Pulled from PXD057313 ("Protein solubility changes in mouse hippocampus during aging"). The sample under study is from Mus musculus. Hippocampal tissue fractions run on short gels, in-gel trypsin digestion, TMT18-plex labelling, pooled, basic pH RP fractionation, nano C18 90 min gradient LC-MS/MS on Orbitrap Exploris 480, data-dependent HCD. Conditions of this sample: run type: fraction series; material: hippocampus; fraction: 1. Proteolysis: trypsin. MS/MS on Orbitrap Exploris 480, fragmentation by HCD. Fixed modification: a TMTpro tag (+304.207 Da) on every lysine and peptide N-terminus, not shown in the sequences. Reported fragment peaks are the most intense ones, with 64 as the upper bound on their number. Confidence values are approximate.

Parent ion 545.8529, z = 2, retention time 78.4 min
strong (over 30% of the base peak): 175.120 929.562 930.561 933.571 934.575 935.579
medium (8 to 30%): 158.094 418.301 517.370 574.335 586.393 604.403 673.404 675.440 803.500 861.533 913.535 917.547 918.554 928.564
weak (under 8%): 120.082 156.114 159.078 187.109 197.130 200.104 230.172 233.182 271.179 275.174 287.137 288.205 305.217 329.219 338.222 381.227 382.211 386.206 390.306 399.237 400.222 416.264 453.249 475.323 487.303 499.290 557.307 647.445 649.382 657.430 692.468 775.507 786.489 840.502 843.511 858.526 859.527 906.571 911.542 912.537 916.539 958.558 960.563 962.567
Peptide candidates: {"LVSAQIR": 0.99}
Modifications: only the fixed ones; Precursor mass error: +7.5 ppm; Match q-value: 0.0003; Organism: Mus musculus; Stretches of unproven order: none
Fragment matches: y(1) (175.120), y(2) (288.205), y(3) (416.264), y(4) (487.303), y(5) (574.335), y(6) (673.404), b(1) (418.301), b(2) (517.370), b(3) (604.403), b(4) (675.440), b(5) (803.500), y(1)-NH3 (158.094), y(2)-NH3 (271.179), y(3)-NH3 (399.237), y(5)-NH3 (557.307), b(3)-H2O (586.393), b(4)-H2O (657.430), a(1) (390.306), a(4) (647.445), a(5) (775.507), int. SAQ (287.137), int. VSAQ (386.206), int. SAQI (400.222), intact tag (305.217)